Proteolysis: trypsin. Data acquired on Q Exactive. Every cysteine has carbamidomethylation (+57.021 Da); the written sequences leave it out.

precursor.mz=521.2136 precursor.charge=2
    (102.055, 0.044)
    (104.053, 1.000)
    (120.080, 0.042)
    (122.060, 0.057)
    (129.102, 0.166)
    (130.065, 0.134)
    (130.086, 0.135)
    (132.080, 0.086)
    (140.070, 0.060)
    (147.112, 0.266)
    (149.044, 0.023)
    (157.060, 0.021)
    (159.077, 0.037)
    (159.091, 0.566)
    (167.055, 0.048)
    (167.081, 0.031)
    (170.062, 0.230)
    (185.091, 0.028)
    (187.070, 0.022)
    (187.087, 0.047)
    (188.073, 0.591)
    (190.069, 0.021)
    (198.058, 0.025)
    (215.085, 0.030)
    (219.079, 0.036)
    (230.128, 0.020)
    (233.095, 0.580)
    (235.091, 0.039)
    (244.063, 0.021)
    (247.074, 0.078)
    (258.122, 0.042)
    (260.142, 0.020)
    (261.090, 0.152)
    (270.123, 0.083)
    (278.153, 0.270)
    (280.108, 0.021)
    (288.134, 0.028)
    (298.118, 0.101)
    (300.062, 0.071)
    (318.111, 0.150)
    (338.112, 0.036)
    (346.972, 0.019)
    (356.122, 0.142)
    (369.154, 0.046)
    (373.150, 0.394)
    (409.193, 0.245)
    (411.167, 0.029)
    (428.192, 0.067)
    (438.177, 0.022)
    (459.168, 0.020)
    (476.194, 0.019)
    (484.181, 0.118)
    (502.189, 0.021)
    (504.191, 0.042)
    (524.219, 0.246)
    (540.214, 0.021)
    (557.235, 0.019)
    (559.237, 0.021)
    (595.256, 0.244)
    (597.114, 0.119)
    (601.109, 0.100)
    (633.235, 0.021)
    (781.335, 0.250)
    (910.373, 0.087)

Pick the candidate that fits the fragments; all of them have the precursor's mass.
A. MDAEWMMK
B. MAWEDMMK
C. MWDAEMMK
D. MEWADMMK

The answer is D.

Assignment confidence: 99%
Ions assigned: 102.055 = immonium E; 104.053 = immonium M; 129.102 = y1-H2O; 130.086 = y1-NH3; 147.112 = y1; 159.077 = int(AD-CO); 159.091 = immonium W; 187.070 = int(AD); 219.079 = int(DM-CO); 230.128 = int(WA-CO); 233.095 = a2; 247.074 = int(DM); 258.122 = int(WA); 260.142 = y2-H2O; 261.090 = b2; 278.153 = y2; 318.111 = int(ADM); 373.150 = int(WAD); 409.193 = y3; 502.189 = int(EWAD); 504.191 = int(WADM); 524.219 = y4; 595.256 = y5; 633.235 = b5; 781.335 = y6; 910.373 = y7